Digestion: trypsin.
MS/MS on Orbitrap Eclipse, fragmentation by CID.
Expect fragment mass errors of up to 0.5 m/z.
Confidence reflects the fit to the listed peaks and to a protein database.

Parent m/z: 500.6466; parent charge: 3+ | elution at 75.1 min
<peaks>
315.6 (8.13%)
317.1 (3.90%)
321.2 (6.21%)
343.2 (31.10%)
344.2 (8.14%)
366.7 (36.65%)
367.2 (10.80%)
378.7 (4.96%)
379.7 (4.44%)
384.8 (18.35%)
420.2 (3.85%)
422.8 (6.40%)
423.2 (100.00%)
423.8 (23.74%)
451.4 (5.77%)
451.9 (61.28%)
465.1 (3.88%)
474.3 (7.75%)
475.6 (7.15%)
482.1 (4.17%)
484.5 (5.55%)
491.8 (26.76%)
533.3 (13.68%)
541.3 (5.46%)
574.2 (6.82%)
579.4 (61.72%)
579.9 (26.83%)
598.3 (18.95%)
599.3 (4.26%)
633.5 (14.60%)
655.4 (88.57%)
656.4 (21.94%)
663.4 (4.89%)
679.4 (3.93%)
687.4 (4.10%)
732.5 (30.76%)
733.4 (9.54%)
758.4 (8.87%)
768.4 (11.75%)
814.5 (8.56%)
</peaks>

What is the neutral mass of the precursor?
Taking the proton mass 1.00728 off the m/z and then multiplying by 3 gives 1498.918 Da.

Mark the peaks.
b6++ = 423.2, y7 = 655.4, b9++ = 579.4, b7++ = 451.9, b5++ = 366.7, y4 = 343.2, b5 = 732.5, y6 = 598.3, y8++ = 384.8, b4 = 633.5, y8 = 768.4, b5 isotope = 733.4, y6 isotope = 599.3

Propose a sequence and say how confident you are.
(tmtpro)-VGTAVLGVRPGLG
Confidence in the match: 99%

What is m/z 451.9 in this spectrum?
The identity of the m/z 451.9 peak is b7++: the first 7 residues (VGTAVLG), charge 2+.

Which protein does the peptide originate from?
Pyridoxal phosphate homeostasis protein (KY5_2060c, A0A291Q6A5), residues 227 to 239.

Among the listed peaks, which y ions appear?
y4, y6, y7 and y8.